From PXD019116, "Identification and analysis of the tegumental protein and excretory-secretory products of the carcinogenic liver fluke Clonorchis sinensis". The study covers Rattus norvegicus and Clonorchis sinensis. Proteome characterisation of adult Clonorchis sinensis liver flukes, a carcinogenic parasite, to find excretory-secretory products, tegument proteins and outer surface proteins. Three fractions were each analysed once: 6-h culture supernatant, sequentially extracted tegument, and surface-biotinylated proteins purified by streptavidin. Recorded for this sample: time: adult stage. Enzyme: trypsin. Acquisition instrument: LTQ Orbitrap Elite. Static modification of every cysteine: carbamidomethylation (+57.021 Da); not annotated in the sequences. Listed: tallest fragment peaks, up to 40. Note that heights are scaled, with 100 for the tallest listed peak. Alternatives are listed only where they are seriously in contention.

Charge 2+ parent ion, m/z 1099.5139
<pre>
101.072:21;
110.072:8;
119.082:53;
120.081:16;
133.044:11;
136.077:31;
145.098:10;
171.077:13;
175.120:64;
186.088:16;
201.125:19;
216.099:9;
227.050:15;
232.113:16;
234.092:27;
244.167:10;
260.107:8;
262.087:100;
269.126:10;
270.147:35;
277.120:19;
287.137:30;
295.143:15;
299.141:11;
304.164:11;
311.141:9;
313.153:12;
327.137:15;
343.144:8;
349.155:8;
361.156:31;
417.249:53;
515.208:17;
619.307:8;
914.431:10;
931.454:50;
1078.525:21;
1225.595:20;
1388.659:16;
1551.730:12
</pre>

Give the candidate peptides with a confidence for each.
TCVTGQYYFFPSQSDLER
Assignment confidence: high

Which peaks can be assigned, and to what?
101.07	immonium Q
120.08	immonium F
133.04	immonium C(cam)
136.08	immonium Y
175.12	y1
186.09	internal GQ
201.13	internal VT
216.10	internal SQ
232.11	internal CV-CO
234.09	a2
260.11	internal CV
262.09	b2
287.14	y2-NH3
295.14	internal PSQ-H2O
299.14	internal YY-CO
304.16	y2
311.14	internal YF
313.15	internal PSQ
327.14	internal YY
343.14	b3-H2O
349.16	internal GQY
361.16	b3
417.25	y3
619.31	y5
914.43	y8-NH3
931.45	y8
1078.53	y9
1225.60	y10
1388.66	y11
1551.73	y12